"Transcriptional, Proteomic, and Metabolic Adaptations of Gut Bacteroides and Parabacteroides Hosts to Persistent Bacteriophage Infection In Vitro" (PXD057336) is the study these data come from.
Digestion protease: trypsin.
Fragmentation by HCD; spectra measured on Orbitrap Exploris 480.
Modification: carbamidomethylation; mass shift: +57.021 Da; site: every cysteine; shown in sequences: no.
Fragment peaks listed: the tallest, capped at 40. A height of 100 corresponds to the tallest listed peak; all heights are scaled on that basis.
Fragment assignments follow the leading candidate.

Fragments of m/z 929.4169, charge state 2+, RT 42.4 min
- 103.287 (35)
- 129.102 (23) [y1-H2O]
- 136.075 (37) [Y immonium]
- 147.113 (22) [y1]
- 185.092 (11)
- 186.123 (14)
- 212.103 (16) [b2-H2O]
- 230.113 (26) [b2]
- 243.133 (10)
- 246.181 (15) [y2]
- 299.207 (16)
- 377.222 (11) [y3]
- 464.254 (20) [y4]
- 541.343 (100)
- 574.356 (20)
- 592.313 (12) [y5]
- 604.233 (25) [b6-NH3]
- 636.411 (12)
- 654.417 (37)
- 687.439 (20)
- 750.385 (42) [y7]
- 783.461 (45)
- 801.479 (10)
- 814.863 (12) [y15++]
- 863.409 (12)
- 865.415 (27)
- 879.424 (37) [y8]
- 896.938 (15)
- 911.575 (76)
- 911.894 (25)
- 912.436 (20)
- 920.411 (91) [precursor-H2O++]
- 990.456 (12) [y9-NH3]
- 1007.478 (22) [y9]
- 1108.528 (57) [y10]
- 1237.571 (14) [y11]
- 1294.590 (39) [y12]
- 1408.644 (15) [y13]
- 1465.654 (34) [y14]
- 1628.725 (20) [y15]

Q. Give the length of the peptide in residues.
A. Residue count: 17.

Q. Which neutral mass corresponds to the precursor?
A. The neutral mass is 1856.819 Da, from (m/z − 1.00728) × 2.

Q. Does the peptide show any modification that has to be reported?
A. No, none.

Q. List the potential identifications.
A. QTYGNGETQEGTQSMVK, 99%

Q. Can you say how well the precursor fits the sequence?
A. Since the calculated m/z is 929.4178, the error works out to -1.0 ppm.

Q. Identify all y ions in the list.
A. y1, y2, y3, y4, y5, y7, y8, y9, y10, y11, y12, y13, y14 and y15.

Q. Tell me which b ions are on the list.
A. b2.